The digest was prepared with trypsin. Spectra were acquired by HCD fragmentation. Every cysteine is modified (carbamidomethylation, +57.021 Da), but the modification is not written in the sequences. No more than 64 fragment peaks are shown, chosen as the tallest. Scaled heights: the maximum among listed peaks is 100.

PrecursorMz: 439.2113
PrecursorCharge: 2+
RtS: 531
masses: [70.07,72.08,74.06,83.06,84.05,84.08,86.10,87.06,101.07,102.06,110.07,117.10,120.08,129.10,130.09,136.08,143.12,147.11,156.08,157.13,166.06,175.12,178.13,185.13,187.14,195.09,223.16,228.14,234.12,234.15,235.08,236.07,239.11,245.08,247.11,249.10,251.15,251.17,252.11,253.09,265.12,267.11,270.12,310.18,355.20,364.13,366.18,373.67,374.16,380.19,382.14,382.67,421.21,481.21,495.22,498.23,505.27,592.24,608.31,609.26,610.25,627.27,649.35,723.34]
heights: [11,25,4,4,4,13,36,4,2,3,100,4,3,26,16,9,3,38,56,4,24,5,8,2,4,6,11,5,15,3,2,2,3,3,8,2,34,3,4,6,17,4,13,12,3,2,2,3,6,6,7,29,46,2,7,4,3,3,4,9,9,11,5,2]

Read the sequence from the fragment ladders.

The precursor m/z of 439.2113 at charge 2+ translates to a neutral mass of 876.408 Da.

y series, C-terminal end first, starting from the mass of water plus a proton (19.018):
y1 156.08: +137.06 = H
y2 270.12: +114.04 = N
y4 498.23: +228.11 = a gap that fits D + L/I, or E + V, or M + P (order open)
y5 627.27: +129.04 = E
Taking the last y ion from MH+ leaves 250.15 = a gap that fits H + L/I (order open)

Reading from the N-terminal end, the b series starts at a proton (1.007):
b2 251.15: +250.14 = a gap that fits H + L/I (order open)
b3 380.19: +129.04 = E
b4 495.22: +115.03 = D
b5 608.31: +113.09 = L/I
From the last b ion up to MH+ less water: 251.09 = a gap that fits H + N (order open)

Together the steps give <gap 250.14>EDLNH, with each open stretch written as its mass. L = Leu or Ile.

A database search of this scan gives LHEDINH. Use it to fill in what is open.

250.14 = LH (calculated 250.143)
Whole peptide: calculated 876.409 Da, measured 876.408.

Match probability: 0.99
Assignments:
- imm E-H2O, 84.05
- imm L/I, 86.10
- imm N, 87.06
- imm E, 102.06
- imm H, 110.07
- y1, 156.08
- a2, 223.16
- internal-IN, 228.14
- internal-HE-CO, 239.11
- internal-ED, 245.08
- internal-HE-H2O, 249.10
- b2, 251.15
- y2-H2O, 252.11
- y2-NH3, 253.09
- internal-HE, 267.11
- y2, 270.12
- internal-HED-H2O, 364.13
- y3-NH3, 366.18
- y6-H2O++, 373.67
- y6-NH3++, 374.16
- b3, 380.19
- internal-HED, 382.14
- y6++, 382.67
- y4-NH3, 481.21
- b4, 495.22
- y4, 498.23
- b5, 608.31
- y5-H2O, 609.26
- y5-NH3, 610.25
- y5, 627.27